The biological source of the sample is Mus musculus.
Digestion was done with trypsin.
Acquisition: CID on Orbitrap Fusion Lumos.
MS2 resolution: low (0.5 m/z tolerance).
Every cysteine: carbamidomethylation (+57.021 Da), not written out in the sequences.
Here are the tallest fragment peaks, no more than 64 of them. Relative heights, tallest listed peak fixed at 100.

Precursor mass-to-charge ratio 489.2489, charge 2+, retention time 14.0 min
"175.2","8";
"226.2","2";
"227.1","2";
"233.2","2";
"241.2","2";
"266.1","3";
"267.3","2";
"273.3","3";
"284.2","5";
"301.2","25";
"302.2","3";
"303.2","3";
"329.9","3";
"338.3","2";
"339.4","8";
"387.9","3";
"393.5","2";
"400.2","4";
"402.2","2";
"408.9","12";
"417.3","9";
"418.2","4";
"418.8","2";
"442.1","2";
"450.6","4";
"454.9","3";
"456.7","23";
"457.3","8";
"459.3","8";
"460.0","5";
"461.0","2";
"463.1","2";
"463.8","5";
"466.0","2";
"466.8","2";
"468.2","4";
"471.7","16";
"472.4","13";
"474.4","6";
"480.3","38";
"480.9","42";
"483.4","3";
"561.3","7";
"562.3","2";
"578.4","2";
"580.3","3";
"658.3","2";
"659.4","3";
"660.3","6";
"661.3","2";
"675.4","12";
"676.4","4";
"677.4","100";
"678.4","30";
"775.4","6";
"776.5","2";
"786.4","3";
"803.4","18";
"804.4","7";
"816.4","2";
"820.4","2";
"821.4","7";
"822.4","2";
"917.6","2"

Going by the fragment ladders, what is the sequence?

The 2+ precursor ion, m/z 489.2489, has neutral mass 976.483 Da.

y ions, from the C-terminus, starting at water plus a proton (19.018):
y1 175.2: +156.2 = R
y2 303.2: +128.0 = K/Q
y3 417.3: +114.1 = N
y4 580.3: +163.0 = Y
y5 677.4: +97.1 = P
The whole peptide (MH+) lies 300.1 above the last y ion, matching a gap consistent with H + Y, or N + W

b ladder (N-terminus first), start = proton (1.007):
b(n) 301.2: +300.2 = a gap consistent with H + Y, or N + W
b(n) 561.3: +260.1 = a gap consistent with E + M, or F + L/I, or L/I + M(+15.99), or P + Y
b(n) 675.4: +114.1 = N
b(n) 803.4: +128.0 = K/Q
Subtract the last b ion from the whole peptide (MH+, less water): 156.1 = R

Result: (300.2 Da)PYN(K/Q)R, incomplete where a mass is shown.

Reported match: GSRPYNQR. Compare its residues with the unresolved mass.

- GSR: calculated 300.155, observed 300.2
The peptide's calculated mass is 976.484 Da.

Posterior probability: 99%
Explained peaks: 175.2 -> y1+ | 273.3 -> a3+ | 284.2 -> b3-NH3+ | 301.2 -> b3+ | 303.2 -> y2+ | 339.4 -> y5++ | 400.2 -> y3-NH3+ | 417.3 -> y3+ | 480.3 -> precursor-H2O++ | 561.3 -> b5+ | 580.3 -> y4+ | 658.3 -> b6-NH3+ | 659.4 -> y5-H2O+ | 660.3 -> y5-NH3+ | 661.3 -> y5-NH3+ 13C | 675.4 -> b6+ | 676.4 -> b6+ 13C | 677.4 -> y5+ | 678.4 -> y5+ 13C | 775.4 -> a7+ | 786.4 -> b7-NH3+ | 803.4 -> b7+ | 804.4 -> b7+ 13C | 816.4 -> y6-NH3+